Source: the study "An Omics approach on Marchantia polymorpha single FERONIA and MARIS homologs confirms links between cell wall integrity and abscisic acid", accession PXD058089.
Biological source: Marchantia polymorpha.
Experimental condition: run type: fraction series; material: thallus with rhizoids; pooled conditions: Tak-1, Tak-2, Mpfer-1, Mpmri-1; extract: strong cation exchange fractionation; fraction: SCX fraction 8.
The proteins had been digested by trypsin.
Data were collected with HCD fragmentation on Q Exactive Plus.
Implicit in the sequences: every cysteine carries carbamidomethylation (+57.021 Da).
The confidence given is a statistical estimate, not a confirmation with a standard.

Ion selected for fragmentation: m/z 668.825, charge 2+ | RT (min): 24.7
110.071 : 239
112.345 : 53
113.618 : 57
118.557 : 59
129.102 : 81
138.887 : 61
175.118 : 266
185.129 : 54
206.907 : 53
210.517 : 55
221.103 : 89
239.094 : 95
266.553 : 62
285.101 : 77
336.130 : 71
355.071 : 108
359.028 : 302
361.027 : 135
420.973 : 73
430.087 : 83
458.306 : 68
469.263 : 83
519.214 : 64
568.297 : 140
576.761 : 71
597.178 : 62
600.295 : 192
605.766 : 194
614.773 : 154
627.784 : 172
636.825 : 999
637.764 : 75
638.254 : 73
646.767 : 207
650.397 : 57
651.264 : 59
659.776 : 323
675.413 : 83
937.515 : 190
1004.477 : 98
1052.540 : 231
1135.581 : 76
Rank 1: HM[+15.9949]DHENVVAIR
How sure: 99%
PTMs: oxidation on M2; Calculated monoisotopic mass: 1335.6354 Da; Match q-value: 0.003; Species: Marchantia polymorpha; Order not shown by the fragments: H4-V7, V8-I10
Peak labels: 110.071 -> imm H | 175.118 -> y1 | 221.103 -> b2-CH4SO | 285.101 -> b2 | 336.130 -> b3-CH4SO | 458.306 -> y4 | 469.263 -> y8^2+ | 568.297 -> y10-CH4SO^2+ | 600.295 -> y10^2+ | 636.825 -> precursor-CH4SO^2+ | 937.515 -> y8 | 1052.540 -> y9 | 1135.581 -> y10-CH4SO